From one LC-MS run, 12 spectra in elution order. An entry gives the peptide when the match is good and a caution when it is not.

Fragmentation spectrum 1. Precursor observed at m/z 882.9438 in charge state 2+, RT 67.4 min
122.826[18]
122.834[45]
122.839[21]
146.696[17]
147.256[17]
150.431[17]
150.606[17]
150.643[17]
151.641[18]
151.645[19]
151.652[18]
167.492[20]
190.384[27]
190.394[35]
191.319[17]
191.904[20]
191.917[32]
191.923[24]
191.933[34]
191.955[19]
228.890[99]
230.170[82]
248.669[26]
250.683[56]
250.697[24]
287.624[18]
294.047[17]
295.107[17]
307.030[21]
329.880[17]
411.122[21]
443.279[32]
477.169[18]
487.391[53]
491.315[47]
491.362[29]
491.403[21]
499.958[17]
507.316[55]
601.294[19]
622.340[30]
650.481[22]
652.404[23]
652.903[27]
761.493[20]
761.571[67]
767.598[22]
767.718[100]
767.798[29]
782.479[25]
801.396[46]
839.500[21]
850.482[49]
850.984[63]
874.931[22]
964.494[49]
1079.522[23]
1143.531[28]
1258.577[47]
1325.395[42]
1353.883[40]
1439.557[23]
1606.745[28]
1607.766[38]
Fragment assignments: 230.170 is intact tag, 507.316 is y2, 622.340 is y3, 801.396 is b5, 964.494 is y6, 1079.522 is y7, 1143.531 is b8, 1258.577 is b9
First choice: (tmt)-AQQEN(deam)NLDDMK(tmt), long shot

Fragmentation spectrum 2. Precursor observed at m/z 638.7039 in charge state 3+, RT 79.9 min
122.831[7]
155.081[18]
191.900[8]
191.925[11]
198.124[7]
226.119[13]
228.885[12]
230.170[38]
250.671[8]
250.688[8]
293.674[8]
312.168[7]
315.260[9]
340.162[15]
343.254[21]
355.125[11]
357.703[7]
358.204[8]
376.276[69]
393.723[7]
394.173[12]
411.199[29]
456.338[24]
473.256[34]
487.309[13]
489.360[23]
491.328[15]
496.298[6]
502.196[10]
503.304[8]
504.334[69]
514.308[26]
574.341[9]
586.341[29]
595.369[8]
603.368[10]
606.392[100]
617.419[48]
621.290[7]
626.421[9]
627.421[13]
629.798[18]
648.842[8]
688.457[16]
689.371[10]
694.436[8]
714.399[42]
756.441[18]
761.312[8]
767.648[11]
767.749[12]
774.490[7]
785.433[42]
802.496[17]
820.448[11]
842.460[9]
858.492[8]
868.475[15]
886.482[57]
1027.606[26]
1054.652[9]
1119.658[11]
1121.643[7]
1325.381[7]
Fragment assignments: 155.081 is internal-PG, 226.119 is internal-PGA, 230.170 is intact tag, 340.162 is internal-PGAN, 376.276 is y1, 411.199 is internal-PGANA, 473.256 is b2, 487.309 is y2-NH3, 504.334 is y2, 514.308 is y8²⁺, 586.341 is b3, 617.419 is y3, 688.457 is y4, 714.399 is b4, 785.433 is b5, 802.496 is y5, 858.492 is a6, 868.475 is b6-H2O, 886.482 is b6, 1027.606 is y8
First choice: (tmt)-QDLQATPGANALQK(tmt) selected as M+1, near certain
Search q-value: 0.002

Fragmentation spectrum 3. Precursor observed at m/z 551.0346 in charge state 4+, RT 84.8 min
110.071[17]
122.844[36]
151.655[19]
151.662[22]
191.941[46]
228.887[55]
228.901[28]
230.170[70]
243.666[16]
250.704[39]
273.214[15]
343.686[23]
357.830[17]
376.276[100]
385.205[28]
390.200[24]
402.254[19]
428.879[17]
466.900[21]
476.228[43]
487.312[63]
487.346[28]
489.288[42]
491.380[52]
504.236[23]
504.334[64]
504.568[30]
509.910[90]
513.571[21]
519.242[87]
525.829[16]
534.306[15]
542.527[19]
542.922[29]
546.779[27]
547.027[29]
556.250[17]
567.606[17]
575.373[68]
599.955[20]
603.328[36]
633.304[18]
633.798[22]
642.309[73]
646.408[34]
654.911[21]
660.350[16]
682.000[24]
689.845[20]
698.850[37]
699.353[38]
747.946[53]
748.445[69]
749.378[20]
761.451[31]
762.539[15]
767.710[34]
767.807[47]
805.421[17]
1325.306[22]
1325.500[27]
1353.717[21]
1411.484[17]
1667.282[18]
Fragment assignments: 230.170 is intact tag, 273.214 is a1, 376.276 is y1, 402.254 is b2, 487.312 is y2-NH3, 489.288 is b3, 504.334 is y2, 546.779 is precursor-NH3⁴⁺, 547.027 is precursor-NH3⁴⁺ iso1, 575.373 is y3, 603.328 is b4, 633.304 is y9-H2O²⁺, 633.798 is y9-NH3²⁺, 642.309 is y9²⁺, 646.408 is y4, 689.845 is y10-H2O²⁺, 698.850 is y10²⁺, 699.353 is y10²⁺ iso1, 749.378 is y11²⁺, 805.421 is b6
First choice: (tmt)-ATSNTTIDQLNEAAQK(tmt) plus a calcium ion in place of two protons (+37.947 Da), site not determined, very likely

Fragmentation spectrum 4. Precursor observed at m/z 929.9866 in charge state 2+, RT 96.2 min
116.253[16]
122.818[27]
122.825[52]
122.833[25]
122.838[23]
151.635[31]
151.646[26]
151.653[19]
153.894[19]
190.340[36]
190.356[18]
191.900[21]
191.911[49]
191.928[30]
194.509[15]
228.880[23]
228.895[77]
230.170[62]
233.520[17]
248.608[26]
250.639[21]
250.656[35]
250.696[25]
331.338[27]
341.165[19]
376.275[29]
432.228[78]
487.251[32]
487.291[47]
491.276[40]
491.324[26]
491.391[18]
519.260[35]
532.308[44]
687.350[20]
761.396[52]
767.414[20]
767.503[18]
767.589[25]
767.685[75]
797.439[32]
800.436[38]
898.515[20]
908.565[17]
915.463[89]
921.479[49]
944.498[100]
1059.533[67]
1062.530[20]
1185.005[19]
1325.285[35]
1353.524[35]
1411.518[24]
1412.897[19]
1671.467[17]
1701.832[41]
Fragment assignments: 230.170 is intact tag, 376.275 is y1, 432.228 is b2, 519.260 is b3, 687.350 is b5, 797.439 is y5, 800.436 is b6, 915.463 is b7, 921.479 is precursor-NH3²⁺, 944.498 is y6, 1059.533 is y7, 1062.530 is b8
First choice: (tmt)-SDSPALN(deam)FGYNSK(tmt), near certain
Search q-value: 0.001

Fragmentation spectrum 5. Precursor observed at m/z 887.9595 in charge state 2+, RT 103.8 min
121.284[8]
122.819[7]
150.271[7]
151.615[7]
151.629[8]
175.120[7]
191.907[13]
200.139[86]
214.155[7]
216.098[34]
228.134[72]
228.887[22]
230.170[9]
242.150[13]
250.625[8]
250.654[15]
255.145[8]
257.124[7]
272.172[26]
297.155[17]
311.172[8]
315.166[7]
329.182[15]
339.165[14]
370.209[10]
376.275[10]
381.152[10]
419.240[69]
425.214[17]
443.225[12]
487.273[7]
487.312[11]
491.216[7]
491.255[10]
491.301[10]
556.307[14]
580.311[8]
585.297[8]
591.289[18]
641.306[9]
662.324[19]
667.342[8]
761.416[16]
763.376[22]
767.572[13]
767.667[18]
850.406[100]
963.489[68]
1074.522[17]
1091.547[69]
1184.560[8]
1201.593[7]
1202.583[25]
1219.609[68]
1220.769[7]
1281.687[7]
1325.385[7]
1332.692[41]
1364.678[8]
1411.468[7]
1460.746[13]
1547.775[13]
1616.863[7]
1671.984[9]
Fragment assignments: 175.120 is y1, 200.139 is a2, 214.155 is internal-QL-CO, 216.098 is internal-SQ, 228.134 is b2, 242.150 is internal-QL, 255.145 is y2-NH3, 257.124 is internal-QQ, 272.172 is y2, 297.155 is b3-H2O, 311.172 is internal-LSQ-H2O, 315.166 is b3, 329.182 is internal-LSQ, 370.209 is internal-QLQ, 419.240 is y3, 425.214 is b4-H2O, 443.225 is b4, 556.307 is b5, 591.289 is y5, 662.324 is y6, 667.342 is b6-NH3, 763.376 is y7, 850.406 is y8, 963.489 is y9, 1074.522 is y10-NH3, 1091.547 is y10, 1201.593 is y11-H2O, 1202.583 is y11-NH3, 1219.609 is y11, 1332.692 is y12, 1460.746 is y13, 1547.775 is y14
First choice: NLSQLQQISTAGDFPR, near certain
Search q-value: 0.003

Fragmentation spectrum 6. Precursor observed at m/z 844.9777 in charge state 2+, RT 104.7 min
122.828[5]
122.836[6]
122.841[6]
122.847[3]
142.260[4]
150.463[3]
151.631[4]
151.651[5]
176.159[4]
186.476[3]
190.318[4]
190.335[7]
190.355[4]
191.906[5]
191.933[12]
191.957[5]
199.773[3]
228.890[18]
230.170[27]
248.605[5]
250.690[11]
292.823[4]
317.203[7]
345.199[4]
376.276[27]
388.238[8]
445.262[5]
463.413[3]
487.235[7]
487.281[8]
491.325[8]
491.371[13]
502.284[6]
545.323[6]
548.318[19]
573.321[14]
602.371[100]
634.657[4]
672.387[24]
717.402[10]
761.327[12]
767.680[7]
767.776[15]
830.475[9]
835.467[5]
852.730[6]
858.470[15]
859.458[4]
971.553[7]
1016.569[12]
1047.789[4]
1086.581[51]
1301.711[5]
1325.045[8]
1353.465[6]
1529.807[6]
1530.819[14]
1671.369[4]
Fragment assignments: 230.170 is intact tag, 317.203 is b1, 376.276 is y1, 388.238 is b2, 445.262 is b3, 502.284 is b4, 545.323 is a5, 573.321 is b5, 602.371 is y3, 672.387 is b6, 717.402 is y4, 830.475 is a7, 835.467 is precursor-H2O²⁺, 858.470 is b7, 971.553 is b8, 1016.569 is y6, 1086.581 is b9
First choice: (tmt)-SAGGAVWLDPEK(tmt) selected as M+1, near certain
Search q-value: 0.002

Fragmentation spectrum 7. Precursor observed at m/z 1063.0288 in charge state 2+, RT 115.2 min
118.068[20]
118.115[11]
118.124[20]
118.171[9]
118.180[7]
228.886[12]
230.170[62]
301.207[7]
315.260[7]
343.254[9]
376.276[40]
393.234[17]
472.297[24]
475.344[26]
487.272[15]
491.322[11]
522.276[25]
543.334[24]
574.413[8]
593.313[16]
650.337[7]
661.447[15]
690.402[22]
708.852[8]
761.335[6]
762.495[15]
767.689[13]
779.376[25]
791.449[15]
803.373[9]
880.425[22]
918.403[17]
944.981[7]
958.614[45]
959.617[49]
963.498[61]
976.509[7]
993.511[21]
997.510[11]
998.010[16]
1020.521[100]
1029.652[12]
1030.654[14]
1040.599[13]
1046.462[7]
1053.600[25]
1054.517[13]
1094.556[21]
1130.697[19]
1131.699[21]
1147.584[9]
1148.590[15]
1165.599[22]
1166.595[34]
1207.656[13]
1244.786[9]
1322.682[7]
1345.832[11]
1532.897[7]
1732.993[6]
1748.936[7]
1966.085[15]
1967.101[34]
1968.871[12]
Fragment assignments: 230.170 is intact tag, 301.207 is b1, 487.272 is b3, 708.852 is b11²⁺, 803.373 is b6, 918.403 is b7, 944.981 is b15²⁺, 1046.462 is b8, 1054.517 is precursor-NH3²⁺, 1207.656 is y10, 1322.682 is y11
First choice: (tmt)-AGESNDDQLTRPYVLSM, very likely
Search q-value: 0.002; Termini: one end was not made by the enzyme

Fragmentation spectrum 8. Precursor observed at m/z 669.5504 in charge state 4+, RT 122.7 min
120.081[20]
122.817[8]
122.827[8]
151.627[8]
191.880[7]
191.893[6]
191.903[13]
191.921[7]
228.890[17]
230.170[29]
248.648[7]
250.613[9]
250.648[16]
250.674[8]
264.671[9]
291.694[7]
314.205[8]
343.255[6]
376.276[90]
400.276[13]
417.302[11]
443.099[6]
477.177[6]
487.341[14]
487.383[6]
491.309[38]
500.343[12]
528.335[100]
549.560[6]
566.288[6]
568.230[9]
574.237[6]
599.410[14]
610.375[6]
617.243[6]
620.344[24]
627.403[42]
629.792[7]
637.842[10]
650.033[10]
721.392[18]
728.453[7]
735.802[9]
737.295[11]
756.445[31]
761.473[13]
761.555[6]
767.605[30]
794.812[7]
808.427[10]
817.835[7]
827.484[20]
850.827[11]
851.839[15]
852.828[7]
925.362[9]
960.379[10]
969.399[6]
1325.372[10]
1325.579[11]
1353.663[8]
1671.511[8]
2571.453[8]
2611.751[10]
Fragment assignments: 120.081 is immonium F, 230.170 is intact tag, 343.255 is b1, 376.276 is y1, 400.276 is b2, 500.343 is a3, 528.335 is b3, 599.410 is a4, 610.375 is b4-NH3, 620.344 is y3, 627.403 is b4, 721.392 is y4, 728.453 is a5, 737.295 is y10²⁺, 756.445 is b5, 794.812 is y11²⁺, 808.427 is y5, 827.484 is b6, 850.827 is y12-NH3²⁺, 960.379 is y14²⁺
First choice: (tmt)-LGQVEAMEDDDYSFSTEDK(tmt) + a calcium ion in place of two protons (+37.947 Da) (site open), very likely

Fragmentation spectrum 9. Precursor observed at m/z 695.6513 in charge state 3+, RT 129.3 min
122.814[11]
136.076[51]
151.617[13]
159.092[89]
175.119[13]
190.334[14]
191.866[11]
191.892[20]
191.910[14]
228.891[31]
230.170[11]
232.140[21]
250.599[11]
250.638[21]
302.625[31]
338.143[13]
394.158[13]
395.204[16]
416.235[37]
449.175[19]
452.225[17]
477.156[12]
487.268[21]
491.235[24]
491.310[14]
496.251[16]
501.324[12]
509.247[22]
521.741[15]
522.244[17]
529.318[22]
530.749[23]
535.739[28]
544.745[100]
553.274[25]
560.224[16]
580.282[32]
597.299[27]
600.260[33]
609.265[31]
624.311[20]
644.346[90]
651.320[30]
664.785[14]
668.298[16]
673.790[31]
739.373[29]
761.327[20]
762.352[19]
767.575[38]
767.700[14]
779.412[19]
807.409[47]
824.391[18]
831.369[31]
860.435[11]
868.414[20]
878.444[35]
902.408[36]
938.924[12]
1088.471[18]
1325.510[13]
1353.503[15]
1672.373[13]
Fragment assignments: 136.076 is immonium Y, 159.092 is immonium W, 175.119 is y1, 230.170 is intact tag, 232.140 is y2, 395.204 is y3, 416.235 is b2, 496.251 is y4, 501.324 is a3, 529.318 is b3, 597.299 is y5, 668.298 is b4, 739.373 is y7, 831.369 is b5, 868.414 is y8, 902.408 is b6
First choice: (tmt)-ADIDYAWEEAATTYGR + an aluminium ion in place of three protons (+23.958 Da) (site open), very likely

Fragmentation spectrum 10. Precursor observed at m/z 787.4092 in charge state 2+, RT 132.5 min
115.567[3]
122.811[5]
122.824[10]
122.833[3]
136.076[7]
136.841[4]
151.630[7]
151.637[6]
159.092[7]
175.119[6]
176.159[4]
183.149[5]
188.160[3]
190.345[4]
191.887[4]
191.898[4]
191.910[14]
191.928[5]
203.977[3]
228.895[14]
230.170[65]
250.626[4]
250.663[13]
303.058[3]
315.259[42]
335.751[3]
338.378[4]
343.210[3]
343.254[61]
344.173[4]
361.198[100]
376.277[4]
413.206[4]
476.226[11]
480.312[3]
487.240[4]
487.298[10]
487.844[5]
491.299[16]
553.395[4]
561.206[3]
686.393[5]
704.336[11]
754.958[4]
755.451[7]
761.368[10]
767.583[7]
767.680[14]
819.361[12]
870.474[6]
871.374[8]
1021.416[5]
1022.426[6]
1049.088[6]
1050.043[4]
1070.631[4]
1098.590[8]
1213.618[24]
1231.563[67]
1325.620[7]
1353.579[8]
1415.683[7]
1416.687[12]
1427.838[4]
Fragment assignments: 159.092 is immonium W, 175.119 is y1, 230.170 is intact tag, 315.259 is a1, 343.254 is b1, 344.173 is y2-NH3, 361.198 is y2, 413.206 is internal-PLSN(deam), 476.226 is y3, 553.395 is b3, 704.336 is y5, 755.451 is b5, 819.361 is y6, 870.474 is b6, 1021.416 is y8, 1022.426 is y8 iso1, 1098.590 is b8, 1213.618 is b9, 1231.563 is y10
First choice: (tmt)-IPLSN(deam)DLDDWR, near certain
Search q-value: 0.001

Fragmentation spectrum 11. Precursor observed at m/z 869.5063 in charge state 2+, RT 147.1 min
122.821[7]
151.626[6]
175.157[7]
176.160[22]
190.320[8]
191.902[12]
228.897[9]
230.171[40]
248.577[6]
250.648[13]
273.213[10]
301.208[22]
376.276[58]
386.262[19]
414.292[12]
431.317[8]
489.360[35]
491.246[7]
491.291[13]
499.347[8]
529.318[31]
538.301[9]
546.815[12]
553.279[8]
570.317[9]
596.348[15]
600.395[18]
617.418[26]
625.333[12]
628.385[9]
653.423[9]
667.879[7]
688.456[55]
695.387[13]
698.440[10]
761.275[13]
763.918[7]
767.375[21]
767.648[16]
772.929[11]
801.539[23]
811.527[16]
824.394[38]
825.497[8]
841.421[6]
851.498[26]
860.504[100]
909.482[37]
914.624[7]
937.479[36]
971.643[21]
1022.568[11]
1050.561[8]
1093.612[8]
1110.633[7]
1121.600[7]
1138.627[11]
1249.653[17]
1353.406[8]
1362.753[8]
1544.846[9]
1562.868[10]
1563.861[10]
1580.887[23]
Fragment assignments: 230.171 is intact tag, 273.213 is a1, 301.208 is b1, 376.276 is y1, 414.292 is b2, 489.360 is y2, 529.318 is b3, 546.815 is y8-H2O²⁺, 596.348 is y9-H2O²⁺, 600.395 is y3-NH3, 617.418 is y3, 628.385 is b4, 688.456 is y4, 767.375 is b5, 801.539 is y5, 824.394 is b6, 860.504 is precursor-H2O²⁺, 909.482 is a7, 914.624 is y6, 937.479 is b7, 971.643 is y7, 1022.568 is a8, 1050.561 is b8, 1093.612 is y8-NH3, 1110.633 is y8, 1121.600 is b9, 1249.653 is b10, 1362.753 is b11
First choice: (tmt)-ALDVDGIIAQLK(tmt) + an aluminium ion in place of three protons (+23.958 Da) (site open), very likely

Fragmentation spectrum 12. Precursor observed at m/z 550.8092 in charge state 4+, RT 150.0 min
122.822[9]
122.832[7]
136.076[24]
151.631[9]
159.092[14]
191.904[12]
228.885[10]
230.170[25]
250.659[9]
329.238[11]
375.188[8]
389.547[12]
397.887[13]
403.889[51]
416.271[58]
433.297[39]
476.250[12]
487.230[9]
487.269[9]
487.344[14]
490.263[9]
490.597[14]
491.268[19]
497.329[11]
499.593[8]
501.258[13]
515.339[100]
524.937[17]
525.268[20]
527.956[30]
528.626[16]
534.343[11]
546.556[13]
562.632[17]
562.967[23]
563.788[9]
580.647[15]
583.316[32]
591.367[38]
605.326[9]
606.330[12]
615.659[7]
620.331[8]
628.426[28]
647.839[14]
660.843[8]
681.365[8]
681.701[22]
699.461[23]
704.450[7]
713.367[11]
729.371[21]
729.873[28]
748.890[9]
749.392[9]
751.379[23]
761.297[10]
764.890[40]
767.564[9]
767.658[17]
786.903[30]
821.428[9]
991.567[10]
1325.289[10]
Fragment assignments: no ion series assigned
First choice: no peptide assigned

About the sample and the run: The sample was taken from Lacticaseibacillus rhamnosus. The study compares the proteomes of naturally secreted extracellular vesicles (EVs) and artificially generated cell-derived vesicles (CDVs) from a water kefir isolate of Lactobacillus rhamnosus. The vesicle types were also compared in antioxidant and anti-inflammatory cell assays. Six samples were TMT 6-plex labelled and pooled into one LC-MS/MS run. The sample: strain: BS-Pro-8 (KCTC 15876BP); material: bacterial vesicles (extracellular vesicles and cell-derived vesicles, pooled); method: TMT 6-plex, nano-LC C18, Orbitrap Exploris 480; tmt channels: extracellular vesicles and cell-derived vesicles. Protease for the digest: trypsin. The fragments were produced by HCD.